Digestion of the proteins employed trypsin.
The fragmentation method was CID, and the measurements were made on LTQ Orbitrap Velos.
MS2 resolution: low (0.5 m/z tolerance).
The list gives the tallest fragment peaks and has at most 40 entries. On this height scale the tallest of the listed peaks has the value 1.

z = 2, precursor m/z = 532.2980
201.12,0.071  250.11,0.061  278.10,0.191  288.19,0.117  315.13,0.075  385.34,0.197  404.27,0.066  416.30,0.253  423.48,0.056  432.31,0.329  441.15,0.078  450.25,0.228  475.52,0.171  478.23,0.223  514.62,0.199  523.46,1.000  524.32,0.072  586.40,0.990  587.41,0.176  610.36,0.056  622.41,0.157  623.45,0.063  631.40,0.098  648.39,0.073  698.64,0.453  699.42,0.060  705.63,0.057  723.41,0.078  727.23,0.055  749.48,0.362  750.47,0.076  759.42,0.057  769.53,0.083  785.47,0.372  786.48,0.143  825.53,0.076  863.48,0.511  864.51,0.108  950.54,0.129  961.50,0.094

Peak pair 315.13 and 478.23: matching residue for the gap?
The residue mass of tyrosine (Y) is 163.06, which matches the gap of 163.10.

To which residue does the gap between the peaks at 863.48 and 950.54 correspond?
Taking the difference yields 87.06, in agreement with serine (S), residue mass 87.03.

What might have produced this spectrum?
LSNYGLQLR
Probability correct: 0.99

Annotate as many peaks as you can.
523.46: prec-H2O^2 | 586.40: y_5 | 863.48: y_7 | 749.48: y_6 | 432.31: y_7^2 | 416.30: y_3 | 450.25: a_4 | 478.23: b_4 | 587.41: y_5 M+1 | 950.54: y_8 | 288.19: y_2 | 864.51: y_7 M+1 | 631.40: b_6-NH3 | 750.47: y_6 M+1 | 315.13: b_3 | 648.39: b_6 | 201.12: b_2 | 759.42: b_7-NH3

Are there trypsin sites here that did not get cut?
Zero.

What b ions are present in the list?
b2, b3, b4 and b6.

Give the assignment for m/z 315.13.
The peak at m/z 315.13 is assigned to b_3, which represents the first 3 residues (LSN), charge 1+.